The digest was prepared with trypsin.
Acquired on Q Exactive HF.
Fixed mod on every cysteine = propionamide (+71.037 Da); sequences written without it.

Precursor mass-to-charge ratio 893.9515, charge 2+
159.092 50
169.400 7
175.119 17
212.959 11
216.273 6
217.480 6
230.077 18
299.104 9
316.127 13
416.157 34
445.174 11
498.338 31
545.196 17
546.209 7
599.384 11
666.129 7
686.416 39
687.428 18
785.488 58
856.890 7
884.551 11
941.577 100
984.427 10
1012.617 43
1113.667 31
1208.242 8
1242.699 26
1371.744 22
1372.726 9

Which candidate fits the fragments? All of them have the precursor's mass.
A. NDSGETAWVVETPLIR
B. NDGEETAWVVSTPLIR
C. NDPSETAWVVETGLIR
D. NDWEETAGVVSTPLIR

NDWEETAGVVSTPLIR, labeled D. The b and y ion matches total 4 for A, 9 for B, 2 for C and 14 for D.

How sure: 0.99
Explained peaks: 159.09 is immonium W, 175.12 is y1, 230.08 is b2, 316.13 is int WE, 416.16 is b3, 498.34 is y4, 545.20 is b4, 599.38 is y5, 686.42 is y6, 785.49 is y7, 884.55 is y8, 941.58 is y9, 1012.62 is y10, 1113.67 is y11, 1242.70 is y12, 1371.74 is y13